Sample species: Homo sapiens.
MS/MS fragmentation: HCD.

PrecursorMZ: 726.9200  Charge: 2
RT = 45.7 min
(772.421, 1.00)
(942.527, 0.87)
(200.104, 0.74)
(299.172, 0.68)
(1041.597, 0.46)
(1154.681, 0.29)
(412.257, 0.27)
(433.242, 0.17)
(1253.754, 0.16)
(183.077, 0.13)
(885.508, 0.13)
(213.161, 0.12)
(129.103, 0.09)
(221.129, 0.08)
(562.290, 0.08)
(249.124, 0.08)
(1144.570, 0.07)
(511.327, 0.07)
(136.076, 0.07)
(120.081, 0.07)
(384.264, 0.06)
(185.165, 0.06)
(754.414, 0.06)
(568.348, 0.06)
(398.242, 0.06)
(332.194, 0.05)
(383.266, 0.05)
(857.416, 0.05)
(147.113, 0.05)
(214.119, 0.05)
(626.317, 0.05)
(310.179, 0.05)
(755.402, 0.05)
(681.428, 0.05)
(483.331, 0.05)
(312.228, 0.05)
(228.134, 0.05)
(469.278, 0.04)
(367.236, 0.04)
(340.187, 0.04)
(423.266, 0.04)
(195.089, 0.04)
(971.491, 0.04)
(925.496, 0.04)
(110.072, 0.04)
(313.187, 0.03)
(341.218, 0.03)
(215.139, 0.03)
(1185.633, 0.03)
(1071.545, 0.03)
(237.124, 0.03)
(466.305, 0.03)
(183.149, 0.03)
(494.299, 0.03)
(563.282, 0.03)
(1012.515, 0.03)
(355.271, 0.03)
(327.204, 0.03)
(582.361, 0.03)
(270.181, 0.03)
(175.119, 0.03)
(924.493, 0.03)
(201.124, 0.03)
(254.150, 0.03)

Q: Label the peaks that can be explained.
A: 129.103 is y1-H2O; 147.113 is y1; 183.077 is b2-NH3; 185.165 is int VL-CO; 200.104 is b2; 213.161 is int VL; 228.134 is int QV; 270.181 is int LVG; 299.172 is b3; 312.228 is int VLV; 332.194 is y3; 340.187 is int PLE; 341.218 is int QVL; 367.236 is int VGIP; 383.266 is int LVGI; 384.264 is a4; 412.257 is b4; 433.242 is y4; 483.331 is a5; 494.299 is b5-NH3; 511.327 is b5; 562.290 is y5; 568.348 is b6; 626.317 is int PLETGQ; 681.428 is b7; 754.414 is y7-H2O; 755.402 is y7-NH3; 772.421 is y7; 885.508 is y8; 925.496 is y9-NH3; 942.527 is y9; 1041.597 is y10; 1154.681 is y11; 1253.754 is y12

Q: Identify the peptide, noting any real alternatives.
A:
1. AQVLVGIPLETGQK: 0.99

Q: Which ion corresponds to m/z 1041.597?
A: m/z 1041.597: y10, the last 10 residues (VGIPLETGQK), charge 1+.